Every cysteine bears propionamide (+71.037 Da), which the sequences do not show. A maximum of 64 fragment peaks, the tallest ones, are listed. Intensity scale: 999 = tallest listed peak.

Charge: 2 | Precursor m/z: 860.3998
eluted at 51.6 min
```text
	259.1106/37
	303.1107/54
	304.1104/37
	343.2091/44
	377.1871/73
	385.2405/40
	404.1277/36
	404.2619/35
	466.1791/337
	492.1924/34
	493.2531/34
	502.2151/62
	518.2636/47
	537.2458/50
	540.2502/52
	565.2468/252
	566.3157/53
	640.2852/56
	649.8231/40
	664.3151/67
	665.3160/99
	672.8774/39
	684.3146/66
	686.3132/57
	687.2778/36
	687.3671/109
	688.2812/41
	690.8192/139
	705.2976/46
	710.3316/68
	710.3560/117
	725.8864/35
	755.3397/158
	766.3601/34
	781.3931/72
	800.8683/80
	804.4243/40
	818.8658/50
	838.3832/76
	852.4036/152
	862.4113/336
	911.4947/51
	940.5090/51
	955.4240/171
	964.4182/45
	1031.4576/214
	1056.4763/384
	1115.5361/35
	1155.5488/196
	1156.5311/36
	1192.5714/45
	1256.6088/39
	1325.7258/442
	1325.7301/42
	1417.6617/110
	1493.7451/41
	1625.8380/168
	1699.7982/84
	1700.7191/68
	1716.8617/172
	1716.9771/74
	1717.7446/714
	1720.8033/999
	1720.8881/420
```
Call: CQYVVTCAGLYSDR (high, 99%)
PTMs: only the fixed ones
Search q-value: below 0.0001
Precursor neutral mass: 1718.785 Da
Order taken from the database: C1-Q2, G9-L10, Y11-R14
Annotation: {"303.1107": "b2", "466.1791": "b3", "540.2502": "y4", "565.2468": "b4", "664.3151": "b5", "710.3560": "y6", "781.3931": "y7", "955.4240": "y8", "1056.4763": "y9", "1155.5488": "y10", "1417.6617": "y12"}

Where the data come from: Sample origin: Homo sapiens. Sample details: material: cerebral cortex; clinical group: chronic traumatic encephalopathy; extract: sarkosyl-insoluble fraction. The protease here was trypsin. Data acquired on timsTOF Pro.